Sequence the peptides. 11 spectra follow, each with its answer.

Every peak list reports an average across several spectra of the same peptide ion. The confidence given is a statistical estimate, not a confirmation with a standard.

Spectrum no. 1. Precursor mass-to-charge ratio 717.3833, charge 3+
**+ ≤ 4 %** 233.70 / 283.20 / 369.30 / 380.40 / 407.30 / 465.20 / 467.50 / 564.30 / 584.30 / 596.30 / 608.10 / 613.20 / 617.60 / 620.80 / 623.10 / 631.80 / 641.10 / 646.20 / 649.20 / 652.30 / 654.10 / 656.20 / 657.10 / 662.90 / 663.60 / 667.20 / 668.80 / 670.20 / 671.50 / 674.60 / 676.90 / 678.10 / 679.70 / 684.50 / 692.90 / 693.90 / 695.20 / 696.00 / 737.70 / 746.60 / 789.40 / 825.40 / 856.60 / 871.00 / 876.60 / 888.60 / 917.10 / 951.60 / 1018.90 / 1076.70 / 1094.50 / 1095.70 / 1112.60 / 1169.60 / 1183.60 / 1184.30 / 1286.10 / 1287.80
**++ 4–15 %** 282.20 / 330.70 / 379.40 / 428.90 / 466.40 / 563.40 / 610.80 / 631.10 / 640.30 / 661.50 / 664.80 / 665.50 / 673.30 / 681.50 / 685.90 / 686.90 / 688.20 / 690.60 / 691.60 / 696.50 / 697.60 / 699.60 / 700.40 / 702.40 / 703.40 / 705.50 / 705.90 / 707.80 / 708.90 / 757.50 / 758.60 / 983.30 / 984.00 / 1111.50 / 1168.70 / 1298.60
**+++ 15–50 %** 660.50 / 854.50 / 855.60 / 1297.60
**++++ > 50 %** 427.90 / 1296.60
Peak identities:
330.70	y6++
369.30	y3
427.90	y8++
466.40	y4
467.50	y4 isotope
563.40	y5
564.30	y5 isotope
660.50	y6
661.50	y6 isotope
697.60	b15++
703.40	b8-H2O
757.50	y7
758.60	y7 isotope
854.50	y8
855.60	y8 isotope
1183.60	b13
1296.60	b14
1297.60	b14 isotope
Likeliest peptide: GKPPIGNGSSNSSLPPPPPPPR (confidence 99%)
PTMs: none

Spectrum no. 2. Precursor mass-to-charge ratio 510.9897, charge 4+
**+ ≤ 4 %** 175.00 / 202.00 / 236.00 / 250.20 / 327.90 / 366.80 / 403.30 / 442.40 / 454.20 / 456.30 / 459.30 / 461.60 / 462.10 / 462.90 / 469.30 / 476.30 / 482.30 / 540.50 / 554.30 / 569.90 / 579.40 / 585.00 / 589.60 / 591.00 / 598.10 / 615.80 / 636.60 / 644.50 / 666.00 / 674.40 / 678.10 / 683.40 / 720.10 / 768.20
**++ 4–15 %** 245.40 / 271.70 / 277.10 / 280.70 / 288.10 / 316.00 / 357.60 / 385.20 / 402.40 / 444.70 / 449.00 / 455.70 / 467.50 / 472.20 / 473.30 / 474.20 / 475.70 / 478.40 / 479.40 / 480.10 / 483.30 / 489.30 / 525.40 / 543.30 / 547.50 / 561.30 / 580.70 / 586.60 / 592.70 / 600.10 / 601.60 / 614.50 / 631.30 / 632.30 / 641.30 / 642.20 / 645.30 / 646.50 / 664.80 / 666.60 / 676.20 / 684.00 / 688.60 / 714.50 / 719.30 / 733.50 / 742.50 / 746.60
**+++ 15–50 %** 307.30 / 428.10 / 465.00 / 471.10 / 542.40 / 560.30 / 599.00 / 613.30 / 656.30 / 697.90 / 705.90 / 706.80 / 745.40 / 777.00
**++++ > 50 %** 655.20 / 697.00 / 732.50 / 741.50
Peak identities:
280.70	y5++
402.40	y3
403.30	y3 isotope
471.10	b12+++
489.30	y4
560.30	y5
561.30	y5 isotope
599.00	b10++
613.30	y6-H2O
631.30	y6
632.30	y6 isotope
655.20	b11++
697.00	b12-H2O++
705.90	b12++
732.50	y7
733.50	y7 isotope
741.50	b13++
777.00	b14++
Likeliest peptide: DDDSNHHIDFITAASNLR (confidence 99%)
PTMs: none

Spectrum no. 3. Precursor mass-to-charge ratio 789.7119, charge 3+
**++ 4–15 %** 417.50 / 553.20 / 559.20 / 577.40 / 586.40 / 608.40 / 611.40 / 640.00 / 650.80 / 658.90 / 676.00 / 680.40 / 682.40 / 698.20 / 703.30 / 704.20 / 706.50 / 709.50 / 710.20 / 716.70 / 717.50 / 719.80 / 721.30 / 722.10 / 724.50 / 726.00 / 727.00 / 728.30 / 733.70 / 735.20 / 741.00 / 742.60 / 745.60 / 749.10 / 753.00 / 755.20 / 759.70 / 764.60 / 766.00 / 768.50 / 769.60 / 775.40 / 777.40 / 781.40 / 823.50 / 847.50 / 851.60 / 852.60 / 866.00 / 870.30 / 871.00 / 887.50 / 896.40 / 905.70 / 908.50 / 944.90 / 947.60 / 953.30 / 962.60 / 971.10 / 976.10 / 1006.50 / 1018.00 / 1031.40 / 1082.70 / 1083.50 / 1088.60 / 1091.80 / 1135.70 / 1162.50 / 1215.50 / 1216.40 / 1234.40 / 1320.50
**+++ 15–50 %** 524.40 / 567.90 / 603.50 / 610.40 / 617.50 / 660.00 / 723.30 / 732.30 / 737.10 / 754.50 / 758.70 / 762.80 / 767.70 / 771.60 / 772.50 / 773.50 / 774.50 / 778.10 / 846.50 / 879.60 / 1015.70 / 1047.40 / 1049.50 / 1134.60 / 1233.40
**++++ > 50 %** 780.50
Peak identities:
524.40	y9++
553.20	y4
559.20	b5-H2O
567.90	y10++
603.50	y11++
608.40	b12-H2O++
610.40	y5
611.40	y5 isotope
617.50	b12++
660.00	y12++
703.30	y13++
709.50	b14++
723.30	y6
780.50	y15-H2O++
846.50	y16++
851.60	y7
852.60	y7 isotope
879.60	b17++
896.40	y17++
953.30	y18++
1015.70	b20++
1018.00	y19++
1031.40	b10-H2O
1047.40	y9
1049.50	b10
1091.80	y20++
1134.60	y10
1135.70	y10 isotope
1162.50	b11
1233.40	b12
1234.40	b12 isotope
1320.50	b13
Likeliest peptide: ANFEDVNDGSLASPVQIGQSYR (confidence 99%)
PTMs: none

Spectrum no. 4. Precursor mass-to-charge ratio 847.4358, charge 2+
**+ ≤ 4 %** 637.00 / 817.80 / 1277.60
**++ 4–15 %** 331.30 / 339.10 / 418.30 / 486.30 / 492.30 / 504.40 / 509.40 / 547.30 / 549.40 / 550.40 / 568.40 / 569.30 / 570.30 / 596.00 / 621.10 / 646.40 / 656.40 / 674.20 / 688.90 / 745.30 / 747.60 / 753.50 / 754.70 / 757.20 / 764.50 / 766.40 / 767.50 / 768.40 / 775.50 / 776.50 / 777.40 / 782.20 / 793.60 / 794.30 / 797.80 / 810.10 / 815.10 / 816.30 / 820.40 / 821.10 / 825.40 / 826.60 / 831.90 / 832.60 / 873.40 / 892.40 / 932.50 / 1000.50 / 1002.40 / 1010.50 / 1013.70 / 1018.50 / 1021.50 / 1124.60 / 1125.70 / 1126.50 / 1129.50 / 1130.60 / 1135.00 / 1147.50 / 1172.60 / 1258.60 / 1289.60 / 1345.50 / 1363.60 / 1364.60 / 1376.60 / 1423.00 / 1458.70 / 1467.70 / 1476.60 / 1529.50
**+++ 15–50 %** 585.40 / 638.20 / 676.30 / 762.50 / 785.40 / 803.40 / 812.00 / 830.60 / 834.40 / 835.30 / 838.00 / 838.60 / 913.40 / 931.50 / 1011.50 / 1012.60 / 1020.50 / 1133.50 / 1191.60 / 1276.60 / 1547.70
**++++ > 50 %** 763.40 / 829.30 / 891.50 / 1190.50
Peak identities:
331.30	y3
418.30	y4
486.30	b5-H2O
504.40	b5
547.30	y5
646.40	a7
656.40	b7-H2O
676.30	y6
688.90	y14++
745.30	y7-H2O
762.50	y15++
763.40	y7
764.50	y7 isotope
775.50	a8
785.40	b8-H2O
803.40	b8
834.40	y8
835.30	y8 isotope
838.60	prec-H2O++
873.40	y9-H2O
891.50	y9
892.40	y9 isotope
913.40	b10-H2O
931.50	b10
932.50	b10 isotope
1000.50	b11-H2O
1002.40	y10-H2O
1018.50	b11
1020.50	y10
1021.50	y10 isotope
1129.50	b12-H2O
1130.60	b12-H2O isotope
1133.50	y11
1147.50	b12
1172.60	y12-H2O
1190.50	y12
1191.60	y12 isotope
1258.60	b13-H2O
1276.60	b13
1277.60	b13 isotope
1289.60	y13
1363.60	b14
1364.60	b14 isotope
1376.60	y14
1458.70	b15-H2O
1476.60	b15
1547.70	b16
Likeliest peptide: GIFSVGLEGASEESLAK (confidence 99%)
PTMs: none

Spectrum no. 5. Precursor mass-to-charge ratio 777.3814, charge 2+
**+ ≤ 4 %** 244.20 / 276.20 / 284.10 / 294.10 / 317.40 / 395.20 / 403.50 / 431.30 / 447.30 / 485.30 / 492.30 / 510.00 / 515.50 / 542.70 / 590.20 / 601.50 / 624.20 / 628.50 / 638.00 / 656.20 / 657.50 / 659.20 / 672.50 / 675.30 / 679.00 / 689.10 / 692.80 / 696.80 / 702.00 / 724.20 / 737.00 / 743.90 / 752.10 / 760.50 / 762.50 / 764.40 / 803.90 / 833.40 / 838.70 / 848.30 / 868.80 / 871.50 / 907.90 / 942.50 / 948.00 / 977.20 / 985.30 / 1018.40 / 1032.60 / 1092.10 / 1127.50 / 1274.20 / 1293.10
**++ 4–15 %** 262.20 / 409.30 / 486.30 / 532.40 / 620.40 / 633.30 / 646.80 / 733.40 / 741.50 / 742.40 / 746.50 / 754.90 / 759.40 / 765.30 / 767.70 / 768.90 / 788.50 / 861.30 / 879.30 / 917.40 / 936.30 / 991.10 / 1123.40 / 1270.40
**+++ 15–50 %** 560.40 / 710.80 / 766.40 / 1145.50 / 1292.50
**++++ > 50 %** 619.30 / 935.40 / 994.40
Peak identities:
262.20	y2
409.30	y3
431.30	b4
532.40	a5
560.40	b5
619.30	y5
620.40	y5 isotope
675.30	b6
766.40	y6
788.50	b7
861.30	y7-H2O
879.30	y7
917.40	b8-H2O
935.40	b8
936.30	b8 isotope
994.40	y8
1123.40	y9
1145.50	b10
1270.40	y10
1292.50	b11
Likeliest peptide: GILFEDIM(ox)PIFQD (confidence 99%)
PTMs: oxidation on M8

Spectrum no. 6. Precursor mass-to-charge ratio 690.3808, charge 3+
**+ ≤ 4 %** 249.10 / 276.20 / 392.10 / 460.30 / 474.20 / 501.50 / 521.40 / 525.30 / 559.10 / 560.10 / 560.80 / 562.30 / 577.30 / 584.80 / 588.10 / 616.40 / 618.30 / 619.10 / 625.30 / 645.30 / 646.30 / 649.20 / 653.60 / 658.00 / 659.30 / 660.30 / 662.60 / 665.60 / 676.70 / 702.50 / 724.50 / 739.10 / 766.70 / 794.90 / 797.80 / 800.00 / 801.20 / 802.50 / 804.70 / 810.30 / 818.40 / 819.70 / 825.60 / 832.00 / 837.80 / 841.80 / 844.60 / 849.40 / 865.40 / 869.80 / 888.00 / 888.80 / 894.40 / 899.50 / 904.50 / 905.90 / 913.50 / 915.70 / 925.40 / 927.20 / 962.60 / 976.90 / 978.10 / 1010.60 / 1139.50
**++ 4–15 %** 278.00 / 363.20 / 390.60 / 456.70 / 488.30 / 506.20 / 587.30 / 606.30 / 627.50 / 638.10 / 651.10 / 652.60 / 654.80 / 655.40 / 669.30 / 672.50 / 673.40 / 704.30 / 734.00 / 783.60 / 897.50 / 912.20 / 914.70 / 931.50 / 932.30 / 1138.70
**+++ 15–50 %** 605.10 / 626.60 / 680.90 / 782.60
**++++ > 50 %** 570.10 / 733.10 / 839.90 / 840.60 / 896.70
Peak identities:
278.00	b3
506.20	b5
570.10	y10++
605.10	b6
616.40	y5
626.60	y11++
652.60	y17+++
654.80	b13-H2O++ or b13-NH3++
704.30	b7
733.10	y13++
782.60	y14++
818.40	b8
839.90	y15++
896.70	y16++
931.50	b9
1138.70	y10
1139.50	y10 isotope
Likeliest peptide: GGYLDVVNIPEPAKDQILK (confidence 99%)
PTMs: none

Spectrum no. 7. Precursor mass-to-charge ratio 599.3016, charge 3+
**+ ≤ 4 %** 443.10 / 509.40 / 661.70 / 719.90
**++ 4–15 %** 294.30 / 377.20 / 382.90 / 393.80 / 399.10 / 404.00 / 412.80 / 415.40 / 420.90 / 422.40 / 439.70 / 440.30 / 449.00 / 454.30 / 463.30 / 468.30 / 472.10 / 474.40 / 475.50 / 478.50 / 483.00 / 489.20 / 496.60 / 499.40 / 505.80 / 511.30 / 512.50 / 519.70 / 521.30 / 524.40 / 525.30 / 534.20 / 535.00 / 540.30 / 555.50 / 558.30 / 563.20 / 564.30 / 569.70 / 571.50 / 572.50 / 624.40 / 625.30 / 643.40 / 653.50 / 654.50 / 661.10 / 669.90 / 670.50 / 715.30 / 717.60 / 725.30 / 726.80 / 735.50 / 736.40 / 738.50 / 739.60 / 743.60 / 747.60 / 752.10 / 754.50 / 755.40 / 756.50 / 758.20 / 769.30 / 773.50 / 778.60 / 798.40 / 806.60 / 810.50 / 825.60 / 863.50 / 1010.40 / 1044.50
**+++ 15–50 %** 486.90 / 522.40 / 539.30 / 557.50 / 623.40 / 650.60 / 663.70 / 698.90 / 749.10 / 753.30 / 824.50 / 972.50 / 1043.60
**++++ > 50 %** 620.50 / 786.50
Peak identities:
294.30	y2
393.80	y6++
404.00	b9-H2O++
412.80	b9++
440.30	b5-H2O
486.90	y7++
505.80	b10++
522.40	y8++
539.30	b6-H2O
540.30	b6-H2O isotope
557.50	b6
620.50	y10++
623.40	y5
624.40	y5 isotope
654.50	b7
669.90	y11++
735.50	b8-H2O
749.10	y13++
752.10	b14++
786.50	y6
824.50	b9
972.50	y7
1043.60	y8
1044.50	y8 isotope
Likeliest peptide: EGLTGVPVAWYDDVFK (confidence 99%)
PTMs: none

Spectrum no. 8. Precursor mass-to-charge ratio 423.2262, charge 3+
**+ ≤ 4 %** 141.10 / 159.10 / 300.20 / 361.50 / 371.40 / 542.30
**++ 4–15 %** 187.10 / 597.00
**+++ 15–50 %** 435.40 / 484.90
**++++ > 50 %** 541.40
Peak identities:
159.10	a2
187.10	b2
300.20	b3
361.50	y9+++
435.40	y7++
484.90	y8++
541.40	y9++
597.00	y10-H2O++
Likeliest peptide: GELVSEIVRHE (confidence 90%)
PTMs: none

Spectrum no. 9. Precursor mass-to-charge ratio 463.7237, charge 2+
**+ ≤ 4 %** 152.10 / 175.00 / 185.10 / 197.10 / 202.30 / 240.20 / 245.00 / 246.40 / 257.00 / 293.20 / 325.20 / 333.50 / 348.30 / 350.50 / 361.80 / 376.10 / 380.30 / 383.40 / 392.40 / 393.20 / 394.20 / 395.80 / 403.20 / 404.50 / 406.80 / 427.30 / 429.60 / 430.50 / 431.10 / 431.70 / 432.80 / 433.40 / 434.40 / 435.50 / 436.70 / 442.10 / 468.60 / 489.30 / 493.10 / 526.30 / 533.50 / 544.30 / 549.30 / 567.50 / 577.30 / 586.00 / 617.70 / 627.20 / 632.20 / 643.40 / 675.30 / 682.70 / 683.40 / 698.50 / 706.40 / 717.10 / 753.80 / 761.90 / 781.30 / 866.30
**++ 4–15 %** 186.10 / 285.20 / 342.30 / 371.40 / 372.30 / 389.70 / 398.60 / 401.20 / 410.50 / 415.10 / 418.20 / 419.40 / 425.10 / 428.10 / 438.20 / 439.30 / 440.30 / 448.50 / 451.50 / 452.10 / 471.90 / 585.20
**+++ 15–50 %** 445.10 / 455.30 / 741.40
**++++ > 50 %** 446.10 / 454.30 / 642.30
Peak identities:
186.10	b2
285.20	b3
325.20	b4-NH3
342.30	b4
371.40	y7++
428.10	y8++
438.20	y4
454.30	prec-H2O++
585.20	y5
642.30	y6
643.40	y6 isotope
741.40	y7
Likeliest peptide: ANVGFSM(ox)GK (confidence 98%)
PTMs: oxidation on M7

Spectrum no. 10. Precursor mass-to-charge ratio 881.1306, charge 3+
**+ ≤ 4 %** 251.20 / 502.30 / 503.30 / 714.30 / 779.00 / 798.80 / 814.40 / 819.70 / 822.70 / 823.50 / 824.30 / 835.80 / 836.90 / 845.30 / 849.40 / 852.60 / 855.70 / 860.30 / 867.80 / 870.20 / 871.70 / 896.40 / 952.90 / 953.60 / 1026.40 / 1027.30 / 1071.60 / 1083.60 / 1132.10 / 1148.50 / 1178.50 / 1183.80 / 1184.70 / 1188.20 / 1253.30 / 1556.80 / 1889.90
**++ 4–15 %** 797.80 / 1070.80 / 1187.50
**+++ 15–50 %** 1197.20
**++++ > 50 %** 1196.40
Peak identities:
502.30	y4
503.30	y4 isotope
797.80	y20+++
822.70	y14++
835.80	y21+++
1026.40	y17++
1196.40	y20++
Likeliest peptide: HLPELFNFSPFELSIRPDLNQK (confidence 99%)
PTMs: none

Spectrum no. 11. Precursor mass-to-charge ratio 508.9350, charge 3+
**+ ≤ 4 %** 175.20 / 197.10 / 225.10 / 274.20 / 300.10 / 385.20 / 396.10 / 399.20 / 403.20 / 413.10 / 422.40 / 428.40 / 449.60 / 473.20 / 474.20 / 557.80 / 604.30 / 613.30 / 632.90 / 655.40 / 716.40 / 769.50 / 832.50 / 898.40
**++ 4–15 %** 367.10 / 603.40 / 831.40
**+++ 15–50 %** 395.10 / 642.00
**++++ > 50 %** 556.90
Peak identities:
395.10	b4-H2O
396.10	b4-H2O isotope
449.60	y8++
556.90	y10++
642.00	y12++
Likeliest peptide: ELGITLESDVSHPK (confidence 90%)
PTMs: none

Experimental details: organism=Schizosaccharomyces pombe. Acquired with CID fragmentation. Fragment tolerance: 0.5 m/z.